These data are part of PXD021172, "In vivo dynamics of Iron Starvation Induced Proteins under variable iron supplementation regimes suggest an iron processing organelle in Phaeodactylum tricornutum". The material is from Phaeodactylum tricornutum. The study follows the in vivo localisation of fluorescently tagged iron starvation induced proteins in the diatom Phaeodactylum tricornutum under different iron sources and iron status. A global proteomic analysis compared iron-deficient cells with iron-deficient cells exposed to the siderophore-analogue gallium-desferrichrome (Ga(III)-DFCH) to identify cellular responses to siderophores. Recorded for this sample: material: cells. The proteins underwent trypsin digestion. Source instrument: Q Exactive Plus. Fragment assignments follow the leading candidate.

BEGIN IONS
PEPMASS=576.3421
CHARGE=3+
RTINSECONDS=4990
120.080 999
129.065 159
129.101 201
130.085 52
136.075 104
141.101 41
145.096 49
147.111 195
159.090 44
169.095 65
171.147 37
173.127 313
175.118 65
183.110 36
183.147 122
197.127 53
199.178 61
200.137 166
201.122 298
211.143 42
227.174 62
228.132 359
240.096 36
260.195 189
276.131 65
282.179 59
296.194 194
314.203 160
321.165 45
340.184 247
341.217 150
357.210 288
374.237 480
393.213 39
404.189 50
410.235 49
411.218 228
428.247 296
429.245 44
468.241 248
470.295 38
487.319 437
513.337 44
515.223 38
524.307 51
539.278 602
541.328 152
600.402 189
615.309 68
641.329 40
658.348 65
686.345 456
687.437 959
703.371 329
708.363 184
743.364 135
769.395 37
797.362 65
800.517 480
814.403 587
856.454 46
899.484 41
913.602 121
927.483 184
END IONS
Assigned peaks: 120.08 immonium F | 129.10 y1-H2O | 130.09 y1-NH3 | 141.10 a2 | 147.11 y1 | 169.10 b2 | 173.13 internal LS-CO | 183.11 internal LS-H2O | 183.15 internal PL-CO | 199.18 internal IL-CO | 200.14 internal IN-CO | 201.12 internal LS | 211.14 internal PL | 227.17 internal IL | 228.13 internal IN | 260.20 y2 | 276.13 internal QF | 282.18 b3 | 296.19 internal ILS-H2O | 314.20 internal ILS | 340.18 internal PLE | 341.22 internal LIN | 357.21 y3-NH3 | 374.24 y3 | 393.21 b4-H2O | 404.19 internal QFQ | 411.22 b4 | 428.25 internal SLIN | 468.24 internal PLEQ | 470.30 y4-NH3 | 487.32 y4 | 539.28 b5 | 600.40 y5 | 615.31 internal PLEQF | 658.35 a6 | 686.35 b6 | 687.44 y6 | 743.36 internal PLEQFQ | 800.52 y7 | 814.40 b7 | 913.60 y8 | 927.48 b8
Sequence: APLEQFQILSLINIK 99%
PTMs: none; Monoisotopic mass: 1726.0029 Da; Mass error: +0.9 ppm; Matched intensity: 85%; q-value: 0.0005; Observed mass: 1726.004 Da; Peptide ends: one end was not made by the enzyme